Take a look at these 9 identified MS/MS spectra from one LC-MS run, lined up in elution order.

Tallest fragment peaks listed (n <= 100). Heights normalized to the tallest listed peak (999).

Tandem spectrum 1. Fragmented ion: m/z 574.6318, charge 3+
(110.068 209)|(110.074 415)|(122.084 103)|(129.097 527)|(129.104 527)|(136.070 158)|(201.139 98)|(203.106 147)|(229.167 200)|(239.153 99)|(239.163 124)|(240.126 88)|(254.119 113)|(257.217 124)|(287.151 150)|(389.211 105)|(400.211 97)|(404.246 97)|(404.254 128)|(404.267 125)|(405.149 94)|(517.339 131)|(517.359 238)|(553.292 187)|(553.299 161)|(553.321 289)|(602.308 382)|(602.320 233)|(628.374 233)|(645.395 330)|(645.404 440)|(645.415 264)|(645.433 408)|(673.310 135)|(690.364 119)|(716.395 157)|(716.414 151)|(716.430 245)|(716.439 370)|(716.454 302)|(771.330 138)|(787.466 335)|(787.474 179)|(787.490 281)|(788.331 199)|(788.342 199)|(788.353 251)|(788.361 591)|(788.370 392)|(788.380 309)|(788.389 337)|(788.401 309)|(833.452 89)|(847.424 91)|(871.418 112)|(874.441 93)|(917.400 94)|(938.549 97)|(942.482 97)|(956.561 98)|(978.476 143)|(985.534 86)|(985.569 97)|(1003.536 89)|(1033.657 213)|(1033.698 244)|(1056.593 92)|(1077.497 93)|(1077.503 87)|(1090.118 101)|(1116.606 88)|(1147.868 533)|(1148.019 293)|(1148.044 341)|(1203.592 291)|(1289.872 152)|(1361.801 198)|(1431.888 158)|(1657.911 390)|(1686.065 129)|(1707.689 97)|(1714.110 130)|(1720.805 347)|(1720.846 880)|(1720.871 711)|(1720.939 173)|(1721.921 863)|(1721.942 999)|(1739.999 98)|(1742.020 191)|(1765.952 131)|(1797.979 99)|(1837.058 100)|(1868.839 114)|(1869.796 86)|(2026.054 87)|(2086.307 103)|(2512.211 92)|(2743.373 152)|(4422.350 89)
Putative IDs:
1. RSWTAADM(+15.99)AAQITKR | 0.90
Molecular formula: C72H120N24O23S
Error: +3.3 ppm
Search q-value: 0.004
Annotation:
| m/z | ion |
|---|---|
| 404.267 | y3 |
| 517.339 | y4 |
| 553.299 | precursor-64^3 |
| 602.308 | b5 |
| 628.374 | y5-17 |
| 645.404 | y5 |
| 716.439 | y6 |
| 771.330 | b7-17 |
| 787.474 | y7 |
| 788.370 | b7 |
| 871.418 | b8-64 |
| 917.400 | b8-18 |
| 985.534 | y9-64 |
| 1056.593 | y10-64 |
| 1077.497 | b10 |

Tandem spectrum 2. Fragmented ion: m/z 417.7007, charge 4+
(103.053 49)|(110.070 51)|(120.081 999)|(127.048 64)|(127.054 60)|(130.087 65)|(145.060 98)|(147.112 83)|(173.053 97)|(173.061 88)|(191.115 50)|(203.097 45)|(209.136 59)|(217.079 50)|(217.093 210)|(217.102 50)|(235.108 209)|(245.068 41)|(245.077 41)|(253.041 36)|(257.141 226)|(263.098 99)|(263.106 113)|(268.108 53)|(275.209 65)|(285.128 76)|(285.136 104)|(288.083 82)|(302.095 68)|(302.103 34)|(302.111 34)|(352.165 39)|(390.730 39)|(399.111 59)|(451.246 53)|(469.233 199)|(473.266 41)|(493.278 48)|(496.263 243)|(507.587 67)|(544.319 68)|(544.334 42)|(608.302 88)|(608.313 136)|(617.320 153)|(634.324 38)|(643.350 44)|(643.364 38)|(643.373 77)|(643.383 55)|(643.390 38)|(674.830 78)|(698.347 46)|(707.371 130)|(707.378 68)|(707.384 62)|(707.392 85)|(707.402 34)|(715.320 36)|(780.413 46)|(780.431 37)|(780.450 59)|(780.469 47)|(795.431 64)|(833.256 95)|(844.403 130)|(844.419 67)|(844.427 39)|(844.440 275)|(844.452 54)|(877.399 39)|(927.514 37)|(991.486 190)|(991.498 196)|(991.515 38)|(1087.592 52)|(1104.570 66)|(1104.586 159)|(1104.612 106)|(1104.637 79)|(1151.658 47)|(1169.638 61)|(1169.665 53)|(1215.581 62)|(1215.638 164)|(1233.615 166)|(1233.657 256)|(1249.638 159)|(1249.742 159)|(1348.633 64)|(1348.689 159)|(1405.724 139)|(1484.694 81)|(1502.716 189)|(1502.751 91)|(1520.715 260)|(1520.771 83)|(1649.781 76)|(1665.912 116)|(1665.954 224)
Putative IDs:
1. FDGDEIFHVDM(+15.99)AKK | 0.99
Molecular formula: C74H110N18O24S
Error: +4.5 ppm
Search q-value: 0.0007
Annotation:
| m/z | ion |
|---|---|
| 110.070 | imm H |
| 120.081 | imm F |
| 130.087 | y1-17 |
| 145.060 | int DG-28 |
| 147.112 | y1 |
| 173.053 | int DG |
| 217.079 | int DE-28 |
| 235.108 | a2 |
| 245.077 | int DE |
| 257.141 | int FH-28 |
| 263.106 | b2 |
| 275.209 | y2 |
| 285.136 | int FH |
| 288.083 | int DGD |
| 302.103 | int GDE |
| 302.111 | b3-18 |
| 352.165 | int HVD |
| 469.233 | y12^3 |
| 493.278 | y4 |
| 496.263 | y8^2 |
| 507.587 | y13^3 |
| 544.319 | y5-64 |
| 608.302 | y5 |
| 608.313 | y10-18^2 |
| 617.320 | y10^2 |
| 643.383 | y6-64 |
| 674.830 | y11^2 |
| 707.378 | y6 |
| 780.431 | y7-64 |
| 844.440 | y7 |
| 927.514 | y8-64 |
| 991.498 | y8 |
| 1087.592 | y9-17 |
| 1104.586 | y9 |
| 1169.638 | y10-64 |
| 1215.638 | y10-18 |
| 1233.615 | y10 |
| 1348.633 | y11 |
| 1405.724 | y12 |
| 1502.716 | y13-18 |
| 1520.715 | y13 |

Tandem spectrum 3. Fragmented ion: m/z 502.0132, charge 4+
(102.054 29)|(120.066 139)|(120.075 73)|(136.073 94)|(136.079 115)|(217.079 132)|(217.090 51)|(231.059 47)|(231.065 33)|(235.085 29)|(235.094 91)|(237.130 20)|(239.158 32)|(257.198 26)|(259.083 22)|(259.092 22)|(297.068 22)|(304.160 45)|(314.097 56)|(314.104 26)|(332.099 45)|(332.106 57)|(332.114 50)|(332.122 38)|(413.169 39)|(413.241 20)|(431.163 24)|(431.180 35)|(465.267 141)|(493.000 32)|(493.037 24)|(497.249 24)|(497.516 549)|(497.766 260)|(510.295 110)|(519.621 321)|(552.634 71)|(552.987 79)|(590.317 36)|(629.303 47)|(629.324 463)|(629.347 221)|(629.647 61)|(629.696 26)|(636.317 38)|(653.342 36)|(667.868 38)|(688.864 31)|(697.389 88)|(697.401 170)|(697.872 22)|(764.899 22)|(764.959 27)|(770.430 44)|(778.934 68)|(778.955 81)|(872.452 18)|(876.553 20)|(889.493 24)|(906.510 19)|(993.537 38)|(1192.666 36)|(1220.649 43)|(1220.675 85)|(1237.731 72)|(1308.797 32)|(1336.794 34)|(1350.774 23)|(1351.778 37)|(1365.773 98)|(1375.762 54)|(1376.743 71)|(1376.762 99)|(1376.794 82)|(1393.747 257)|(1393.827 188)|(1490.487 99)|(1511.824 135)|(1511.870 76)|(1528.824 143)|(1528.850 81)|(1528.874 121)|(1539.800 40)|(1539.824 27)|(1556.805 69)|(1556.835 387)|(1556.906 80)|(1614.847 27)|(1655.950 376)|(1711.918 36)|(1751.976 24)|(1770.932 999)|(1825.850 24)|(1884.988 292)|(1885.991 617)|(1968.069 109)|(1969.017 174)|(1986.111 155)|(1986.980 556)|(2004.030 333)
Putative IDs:
1. RPGRGEPRFIAVGYVDDT | 0.99
Molecular formula: C88H137N27O27
Error: +3.0 ppm
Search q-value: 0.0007
Annotation:
| m/z | ion |
|---|---|
| 102.054 | y1-18 |
| 120.066 | y1 |
| 136.073 | imm Y |
| 217.079 | y2-18 |
| 231.065 | int DD |
| 235.094 | y2 |
| 237.130 | b2-17 |
| 332.106 | y3-18 |
| 413.241 | b11^3 |
| 431.180 | y4-18 |
| 465.267 | b13^3 |
| 497.249 | int PGRGE |
| 497.516 | precursor-18^4 |
| 497.766 | precursor-17^4 |
| 519.621 | b14^3 |
| 552.634 | b15^3 |
| 629.324 | b17^3 |
| 636.317 | b6-17 |
| 653.342 | b6 |
| 688.864 | b13-17^2 |
| 697.389 | b13^2 |
| 770.430 | b14-17^2 |
| 778.934 | b14^2 |
| 889.493 | b8-17 |
| 906.510 | b8 |
| 1220.675 | b11-17 |
| 1237.731 | b11 |
| 1336.794 | b12 |
| 1375.762 | b13-18 |
| 1376.743 | b13-18 M+1 |
| 1376.762 | b13-17 |
| 1393.747 | b13 |
| 1528.850 | a14 |
| 1539.824 | b14-17 |
| 1556.835 | b14 |
| 1655.950 | b15 |
| 1770.932 | b16 |
| 1885.991 | b17 |

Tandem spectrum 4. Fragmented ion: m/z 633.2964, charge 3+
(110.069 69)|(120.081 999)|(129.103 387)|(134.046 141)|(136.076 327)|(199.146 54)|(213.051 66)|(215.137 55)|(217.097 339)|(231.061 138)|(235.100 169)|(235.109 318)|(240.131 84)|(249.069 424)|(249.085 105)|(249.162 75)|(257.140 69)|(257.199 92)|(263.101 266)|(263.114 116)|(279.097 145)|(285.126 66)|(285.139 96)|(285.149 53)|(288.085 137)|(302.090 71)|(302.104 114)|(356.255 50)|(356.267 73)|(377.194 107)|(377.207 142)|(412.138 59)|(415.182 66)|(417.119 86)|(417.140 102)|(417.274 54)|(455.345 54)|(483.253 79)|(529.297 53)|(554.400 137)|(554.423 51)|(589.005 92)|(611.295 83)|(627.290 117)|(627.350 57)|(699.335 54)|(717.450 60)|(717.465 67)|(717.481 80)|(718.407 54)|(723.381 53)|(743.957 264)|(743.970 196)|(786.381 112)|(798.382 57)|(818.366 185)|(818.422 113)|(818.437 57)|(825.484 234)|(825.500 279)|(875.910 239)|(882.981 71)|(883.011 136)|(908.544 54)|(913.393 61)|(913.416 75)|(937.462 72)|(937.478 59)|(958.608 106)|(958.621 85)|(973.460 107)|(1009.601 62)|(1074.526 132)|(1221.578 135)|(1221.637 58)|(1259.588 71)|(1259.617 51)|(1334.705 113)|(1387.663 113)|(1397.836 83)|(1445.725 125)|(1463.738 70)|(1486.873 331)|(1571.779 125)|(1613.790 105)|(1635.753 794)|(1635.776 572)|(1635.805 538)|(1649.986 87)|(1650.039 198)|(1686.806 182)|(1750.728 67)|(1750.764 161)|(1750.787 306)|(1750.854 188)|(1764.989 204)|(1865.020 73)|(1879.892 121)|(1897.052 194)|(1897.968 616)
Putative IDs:
1. FDGDEIFHVDM(+15.99)AKKET | 0.99
Molecular formula: C83H124N20O29S
Error: +5.8 ppm
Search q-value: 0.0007
Annotation:
| m/z | ion |
|---|---|
| 110.069 | imm H |
| 120.081 | imm F |
| 235.109 | a2 |
| 263.101 | b2 |
| 288.085 | int DGD |
| 302.104 | b3-18 |
| 377.207 | y3 |
| 415.182 | int GDEI |
| 417.119 | int DGDE |
| 417.140 | b4-18 |
| 611.295 | y10^2 |
| 627.290 | precursor-18^3 |
| 723.381 | y6 |
| 786.381 | y14-64^2 |
| 818.366 | y14^2 |
| 875.910 | y15^2 |
| 937.462 | y8 |
| 1074.526 | y9 |
| 1221.578 | y10 |
| 1334.705 | y11 |
| 1445.725 | y12-18 |
| 1463.738 | y12 |
| 1571.779 | y14-64 |
| 1635.776 | y14 |
| 1686.806 | y15-64 |
| 1750.787 | y15 |
Apparently also in the isolation window: KKVVVYLQKLDTAYDD, charge 3, m/z 633.35; its peaks: y1 134.046, y2 249.069, b2 257.199, b3 356.267, y3 412.138, b5 554.400, b6 717.465, b8 958.608, b14 1649.986, b15 1764.989

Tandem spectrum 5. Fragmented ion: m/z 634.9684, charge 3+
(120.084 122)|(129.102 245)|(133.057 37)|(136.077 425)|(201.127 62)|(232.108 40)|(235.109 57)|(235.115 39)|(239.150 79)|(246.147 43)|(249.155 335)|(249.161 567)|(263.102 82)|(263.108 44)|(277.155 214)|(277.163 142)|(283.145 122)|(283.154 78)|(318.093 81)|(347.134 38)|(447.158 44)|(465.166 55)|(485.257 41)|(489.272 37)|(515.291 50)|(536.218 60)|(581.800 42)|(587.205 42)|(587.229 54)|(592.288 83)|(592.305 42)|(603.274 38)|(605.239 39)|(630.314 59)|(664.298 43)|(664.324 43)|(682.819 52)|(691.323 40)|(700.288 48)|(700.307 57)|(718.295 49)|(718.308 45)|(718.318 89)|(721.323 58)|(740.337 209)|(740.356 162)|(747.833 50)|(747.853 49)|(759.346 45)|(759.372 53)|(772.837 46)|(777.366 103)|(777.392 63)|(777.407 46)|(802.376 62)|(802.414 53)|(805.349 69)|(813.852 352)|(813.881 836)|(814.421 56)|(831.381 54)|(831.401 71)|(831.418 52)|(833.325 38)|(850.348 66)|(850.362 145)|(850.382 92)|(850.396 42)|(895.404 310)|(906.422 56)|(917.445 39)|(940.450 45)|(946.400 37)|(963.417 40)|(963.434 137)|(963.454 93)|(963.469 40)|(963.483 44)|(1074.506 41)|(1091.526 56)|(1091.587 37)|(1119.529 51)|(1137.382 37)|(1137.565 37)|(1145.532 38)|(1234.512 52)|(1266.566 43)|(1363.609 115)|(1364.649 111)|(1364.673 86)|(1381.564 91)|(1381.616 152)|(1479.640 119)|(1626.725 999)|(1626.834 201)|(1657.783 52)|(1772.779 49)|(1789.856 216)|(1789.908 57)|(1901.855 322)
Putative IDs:
1. IYFDSDAKIEECKDLN | 0.99
Molecular formula: C83H127N19O30S
Error: +6.1 ppm
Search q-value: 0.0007
Annotation:
| m/z | ion |
|---|---|
| 120.084 | imm F |
| 133.057 | y1 |
| 136.077 | imm Y |
| 235.109 | int FD-28 |
| 246.147 | y2 |
| 249.161 | a2 |
| 263.102 | int FD |
| 277.155 | b2 |
| 318.093 | int DSD |
| 465.166 | int FDSD |
| 489.272 | y4 |
| 581.800 | y10^2 |
| 592.288 | y5 |
| 630.314 | y11-18^2 |
| 682.819 | y12^2 |
| 721.323 | y6 |
| 740.337 | y13^2 |
| 805.349 | y14-17^2 |
| 813.881 | y14^2 |
| 833.325 | y7-17 |
| 850.362 | y7 |
| 895.404 | y15^2 |
| 940.450 | b8 |
| 946.400 | y8-17 |
| 963.454 | y8 |
| 1074.506 | y9-17 |
| 1091.526 | y9 |
| 1145.532 | y10-17 |
| 1364.649 | y12 |
| 1479.640 | y13 |
| 1626.725 | y14 |
| 1657.783 | b14 |
| 1772.779 | y15-17 |
| 1789.856 | y15 |

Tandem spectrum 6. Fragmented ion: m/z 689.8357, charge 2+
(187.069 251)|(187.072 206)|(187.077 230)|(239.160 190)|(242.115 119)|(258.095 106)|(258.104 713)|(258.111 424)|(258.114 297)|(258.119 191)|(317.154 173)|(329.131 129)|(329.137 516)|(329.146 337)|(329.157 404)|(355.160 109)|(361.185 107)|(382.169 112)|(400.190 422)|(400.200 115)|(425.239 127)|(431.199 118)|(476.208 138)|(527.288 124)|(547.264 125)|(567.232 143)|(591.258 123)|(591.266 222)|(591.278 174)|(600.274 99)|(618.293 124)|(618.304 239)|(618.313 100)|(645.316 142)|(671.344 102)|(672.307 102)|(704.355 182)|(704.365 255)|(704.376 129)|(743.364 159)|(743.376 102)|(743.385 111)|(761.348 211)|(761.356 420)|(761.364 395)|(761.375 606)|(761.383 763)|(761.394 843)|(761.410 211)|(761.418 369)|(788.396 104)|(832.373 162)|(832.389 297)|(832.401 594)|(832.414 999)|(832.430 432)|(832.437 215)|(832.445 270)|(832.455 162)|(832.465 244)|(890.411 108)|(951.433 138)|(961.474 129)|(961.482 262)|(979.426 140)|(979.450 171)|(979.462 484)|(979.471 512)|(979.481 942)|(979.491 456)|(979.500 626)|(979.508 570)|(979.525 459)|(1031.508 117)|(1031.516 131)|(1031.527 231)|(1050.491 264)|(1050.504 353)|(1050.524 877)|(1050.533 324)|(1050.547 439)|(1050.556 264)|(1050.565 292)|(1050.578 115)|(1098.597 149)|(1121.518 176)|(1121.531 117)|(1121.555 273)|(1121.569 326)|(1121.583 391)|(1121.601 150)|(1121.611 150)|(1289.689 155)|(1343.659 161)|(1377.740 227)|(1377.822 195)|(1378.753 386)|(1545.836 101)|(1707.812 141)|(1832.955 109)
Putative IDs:
1. DAAAAFAGLSREEA | 0.99
Molecular formula: C58H91N17O22
Error: +3.2 ppm
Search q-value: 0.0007
Annotation:
| m/z | ion |
|---|---|
| 187.072 | b2 |
| 258.111 | b3 |
| 329.146 | b4 |
| 361.185 | int AAAF |
| 382.169 | b5-18 |
| 400.190 | b5 |
| 547.264 | b6 |
| 591.278 | y5 |
| 600.274 | b7-18 |
| 618.293 | b7 |
| 645.316 | b13^2 |
| 704.355 | y6 |
| 743.364 | y7-18 |
| 761.375 | y7 |
| 788.396 | b9 |
| 832.414 | y8 |
| 961.474 | y9-18 |
| 979.481 | y9 |
| 1031.527 | b11 |
| 1050.524 | y10 |
| 1121.555 | y11 |

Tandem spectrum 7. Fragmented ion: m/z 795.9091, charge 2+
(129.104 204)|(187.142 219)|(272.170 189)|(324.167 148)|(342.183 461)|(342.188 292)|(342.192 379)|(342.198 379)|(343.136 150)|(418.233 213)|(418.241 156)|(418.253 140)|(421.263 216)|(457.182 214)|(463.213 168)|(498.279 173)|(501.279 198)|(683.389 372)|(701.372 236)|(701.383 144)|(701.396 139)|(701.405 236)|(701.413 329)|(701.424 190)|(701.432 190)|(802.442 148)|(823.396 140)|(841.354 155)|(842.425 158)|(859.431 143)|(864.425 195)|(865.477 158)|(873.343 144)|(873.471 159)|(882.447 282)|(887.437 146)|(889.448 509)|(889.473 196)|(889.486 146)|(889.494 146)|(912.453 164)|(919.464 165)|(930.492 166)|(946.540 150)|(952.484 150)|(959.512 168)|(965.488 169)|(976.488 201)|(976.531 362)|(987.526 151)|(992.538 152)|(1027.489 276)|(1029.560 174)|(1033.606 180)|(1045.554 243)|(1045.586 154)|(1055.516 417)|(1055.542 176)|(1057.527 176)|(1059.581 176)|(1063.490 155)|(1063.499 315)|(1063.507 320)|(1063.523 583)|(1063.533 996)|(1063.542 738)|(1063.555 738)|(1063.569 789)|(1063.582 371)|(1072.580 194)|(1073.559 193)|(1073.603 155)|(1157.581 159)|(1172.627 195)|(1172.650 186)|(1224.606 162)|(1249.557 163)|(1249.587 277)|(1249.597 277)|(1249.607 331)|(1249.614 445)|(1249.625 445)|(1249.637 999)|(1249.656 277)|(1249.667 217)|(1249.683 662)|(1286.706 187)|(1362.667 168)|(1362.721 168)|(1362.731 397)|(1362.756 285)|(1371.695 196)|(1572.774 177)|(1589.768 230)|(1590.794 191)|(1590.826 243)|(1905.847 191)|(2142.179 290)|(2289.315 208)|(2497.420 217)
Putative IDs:
1. MPLWSSSTPSVGRVS | 0.99
Molecular formula: C69H111N19O22S
Error: +10.3 ppm
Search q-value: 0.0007
Annotation:
| m/z | ion |
|---|---|
| 342.183 | b3 |
| 342.198 | y7-18^2 |
| 418.241 | y4 |
| 683.389 | y7-18 |
| 701.396 | y7 |
| 802.442 | y8 |
| 889.473 | y9 |
| 1063.542 | y11 |
| 1249.614 | y12 |
| 1362.721 | y13 |
| 1590.794 | precursor |

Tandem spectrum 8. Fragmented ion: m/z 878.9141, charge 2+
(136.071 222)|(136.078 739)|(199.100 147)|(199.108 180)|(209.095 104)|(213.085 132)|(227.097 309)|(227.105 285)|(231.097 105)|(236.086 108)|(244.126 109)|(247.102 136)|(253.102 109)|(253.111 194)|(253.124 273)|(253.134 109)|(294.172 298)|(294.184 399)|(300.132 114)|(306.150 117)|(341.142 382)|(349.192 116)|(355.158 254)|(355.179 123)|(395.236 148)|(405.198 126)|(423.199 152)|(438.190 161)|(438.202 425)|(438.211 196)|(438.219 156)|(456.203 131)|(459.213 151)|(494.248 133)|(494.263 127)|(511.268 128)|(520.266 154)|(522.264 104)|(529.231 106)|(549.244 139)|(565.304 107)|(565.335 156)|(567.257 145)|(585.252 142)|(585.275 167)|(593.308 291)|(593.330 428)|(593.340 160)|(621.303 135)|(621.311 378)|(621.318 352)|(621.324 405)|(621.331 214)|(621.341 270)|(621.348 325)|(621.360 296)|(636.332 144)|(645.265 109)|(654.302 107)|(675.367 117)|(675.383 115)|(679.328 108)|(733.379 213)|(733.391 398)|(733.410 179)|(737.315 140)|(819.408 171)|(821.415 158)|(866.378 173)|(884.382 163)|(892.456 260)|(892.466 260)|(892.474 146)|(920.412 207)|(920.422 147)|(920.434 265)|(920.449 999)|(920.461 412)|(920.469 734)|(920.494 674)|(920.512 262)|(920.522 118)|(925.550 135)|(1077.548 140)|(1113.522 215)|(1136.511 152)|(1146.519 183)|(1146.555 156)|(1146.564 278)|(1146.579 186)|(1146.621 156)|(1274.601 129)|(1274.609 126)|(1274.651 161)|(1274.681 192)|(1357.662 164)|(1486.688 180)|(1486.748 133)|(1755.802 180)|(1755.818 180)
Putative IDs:
1. TPEPPVPCVPEQTEYA | 0.99
Molecular formula: C78H117N17O27S
Error: +6.3 ppm
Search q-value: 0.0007
Annotation:
| m/z | ion |
|---|---|
| 136.078 | imm Y |
| 199.108 | b2 |
| 253.124 | y2 |
| 494.263 | a5 |
| 522.264 | b5 |
| 593.330 | a6 |
| 621.324 | b6 |
| 821.415 | b8 |
| 892.466 | a9 |
| 920.449 | b9 |
| 1136.511 | y10 |
| 1146.555 | b11 |
| 1274.609 | b12 |
| 1357.662 | b13-18 |
| 1486.688 | b14-18 |

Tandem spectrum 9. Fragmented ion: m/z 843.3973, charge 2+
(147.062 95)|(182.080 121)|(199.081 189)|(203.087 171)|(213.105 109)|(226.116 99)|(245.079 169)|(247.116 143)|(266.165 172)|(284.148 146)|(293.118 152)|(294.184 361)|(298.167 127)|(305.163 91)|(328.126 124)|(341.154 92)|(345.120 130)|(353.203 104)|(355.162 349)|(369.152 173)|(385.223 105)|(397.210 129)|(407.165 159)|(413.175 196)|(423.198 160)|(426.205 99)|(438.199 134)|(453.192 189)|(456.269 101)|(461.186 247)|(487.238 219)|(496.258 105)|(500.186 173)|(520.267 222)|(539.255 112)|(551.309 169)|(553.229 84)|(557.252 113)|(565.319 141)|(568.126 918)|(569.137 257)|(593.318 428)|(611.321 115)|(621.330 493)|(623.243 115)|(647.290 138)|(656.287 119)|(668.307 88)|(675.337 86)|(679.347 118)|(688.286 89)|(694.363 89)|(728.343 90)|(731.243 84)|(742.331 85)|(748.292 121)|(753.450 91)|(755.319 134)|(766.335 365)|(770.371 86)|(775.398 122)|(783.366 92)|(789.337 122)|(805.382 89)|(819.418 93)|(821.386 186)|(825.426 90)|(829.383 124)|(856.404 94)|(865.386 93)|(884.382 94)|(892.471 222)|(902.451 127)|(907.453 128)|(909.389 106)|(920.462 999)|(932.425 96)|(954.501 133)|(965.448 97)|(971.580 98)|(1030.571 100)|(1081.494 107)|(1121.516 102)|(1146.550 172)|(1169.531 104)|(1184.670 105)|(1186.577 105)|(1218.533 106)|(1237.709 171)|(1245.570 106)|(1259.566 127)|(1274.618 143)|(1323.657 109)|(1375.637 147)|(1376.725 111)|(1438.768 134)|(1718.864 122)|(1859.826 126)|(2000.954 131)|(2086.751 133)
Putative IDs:
1. TPEPPVPCVPEQTEY | 0.99
Molecular formula: C75H112N16O26S
Error: +8.7 ppm
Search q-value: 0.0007
Annotation:
| m/z | ion |
|---|---|
| 182.080 | y1 |
| 293.118 | y2-18 |
| 621.330 | b6 |
| 748.292 | y6-18 |
| 766.335 | y6 |
| 821.386 | b8 |
| 865.386 | y7 |
| 892.471 | a9 |
| 902.451 | b9-18 |
| 920.462 | b9 |
| 1146.550 | b11 |
| 1274.618 | b12 |
| 1375.637 | b13 |

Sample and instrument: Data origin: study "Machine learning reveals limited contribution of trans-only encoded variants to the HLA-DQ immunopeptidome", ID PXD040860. The biological source of the sample is Homo sapiens. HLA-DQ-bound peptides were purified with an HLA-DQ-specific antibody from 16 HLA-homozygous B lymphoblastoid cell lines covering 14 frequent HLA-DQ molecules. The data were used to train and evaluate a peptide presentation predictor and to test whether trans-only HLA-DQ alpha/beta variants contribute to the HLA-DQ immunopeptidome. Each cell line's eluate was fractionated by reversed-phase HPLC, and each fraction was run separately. Sample details: run type: fraction series; strain: IHW09075; material: HLA-homozygous B lymphoblastoid cells; medium: RPMI with 15% fetal bovine serum and sodium pyruvate; extract: HLA-DQ-bound peptides (SPVL3 antibody affinity eluate); fraction: RP-HPLC fraction 21. Digestion: none; peptides measured without protease treatment. Instrument: TripleTOF 5600.